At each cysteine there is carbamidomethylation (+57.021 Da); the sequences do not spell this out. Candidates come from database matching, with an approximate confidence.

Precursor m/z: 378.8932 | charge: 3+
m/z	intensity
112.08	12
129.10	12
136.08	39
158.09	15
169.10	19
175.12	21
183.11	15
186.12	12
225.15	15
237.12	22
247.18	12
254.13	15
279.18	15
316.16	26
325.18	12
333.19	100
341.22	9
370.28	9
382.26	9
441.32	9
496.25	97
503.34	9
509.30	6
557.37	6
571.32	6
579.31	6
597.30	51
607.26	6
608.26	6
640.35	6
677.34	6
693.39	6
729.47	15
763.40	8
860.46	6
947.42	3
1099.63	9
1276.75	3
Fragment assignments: {"129.10": "b2 2+", "136.08": "Y immonium", "169.10": "internal PA", "175.12": "y1", "316.16": "y3-NH3", "333.19": "y3", "496.25": "y4", "597.30": "y5", "763.40": "y7-H2O", "860.46": "y8-H2O"}
Rank 1: KKPALTYGTR 99%
PTMs: none
Molecular formula: C51H87N15O14
Mass error: +1.8 ppm
Bond coverage: 5 of 9
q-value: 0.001
Organism: Oryctolagus cuniculus
Residues the ladder does not order: P3-L5, G8-T9

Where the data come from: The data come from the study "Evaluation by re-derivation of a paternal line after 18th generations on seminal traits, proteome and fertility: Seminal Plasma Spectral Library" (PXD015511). Taxon: Oryctolagus cuniculus. Pooled seminal plasma was resolved by 1D SDS-PAGE into 5 slices, in-gel trypsin digested, and analysed by nano-LC (C18, 30 min gradient) on a TripleTOF 5600 in data-dependent acquisition for a spectral library. The sample: strain: paternal line R; material: seminal plasma; extract: 1D SDS-PAGE gel slices, in-gel trypsin digest. The proteins were cleaved with trypsin. The instrument used was TripleTOF 5600.